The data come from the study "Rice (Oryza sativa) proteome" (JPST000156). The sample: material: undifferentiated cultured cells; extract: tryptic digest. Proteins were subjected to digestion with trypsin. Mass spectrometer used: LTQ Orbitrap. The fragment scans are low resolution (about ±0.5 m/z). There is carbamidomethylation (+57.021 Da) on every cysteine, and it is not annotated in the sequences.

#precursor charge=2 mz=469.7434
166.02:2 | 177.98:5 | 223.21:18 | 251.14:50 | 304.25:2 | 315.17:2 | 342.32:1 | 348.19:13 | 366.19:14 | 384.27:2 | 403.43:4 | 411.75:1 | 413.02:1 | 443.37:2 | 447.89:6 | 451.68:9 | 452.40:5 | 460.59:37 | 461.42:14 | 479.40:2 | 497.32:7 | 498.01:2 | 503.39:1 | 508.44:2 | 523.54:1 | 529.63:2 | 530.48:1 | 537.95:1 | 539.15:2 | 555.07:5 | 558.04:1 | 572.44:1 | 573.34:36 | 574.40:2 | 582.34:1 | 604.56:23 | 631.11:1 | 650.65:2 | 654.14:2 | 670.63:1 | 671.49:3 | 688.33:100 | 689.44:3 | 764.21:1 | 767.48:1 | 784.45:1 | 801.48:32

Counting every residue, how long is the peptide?
It has 8 residues.

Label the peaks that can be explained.
688.33 (y6) | 251.14 (b2) | 460.59 (precursor-H2O²⁺) | 573.34 (y5) | 801.48 (y7) | 223.21 (a2) | 366.19 (b3) | 348.19 (b3-H2O) | 403.43 (y3) | 689.44 (y6 isotope) | 671.49 (y6-NH3) | 574.40 (y5 isotope)

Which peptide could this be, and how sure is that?
HLDLGNNR (99%)

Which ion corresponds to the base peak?
m/z 688.33 is labelled y6, which refers to the last 6 residues (DLGNNR), charge 1+.

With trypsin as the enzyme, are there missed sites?
None were missed.

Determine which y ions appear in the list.
y3, y5, y6 and y7.

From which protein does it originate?
Acidic leucine-rich nuclear phosphoprotein 32-related protein 2 (Os03g0668900, Q7Y180), residues 109 to 116.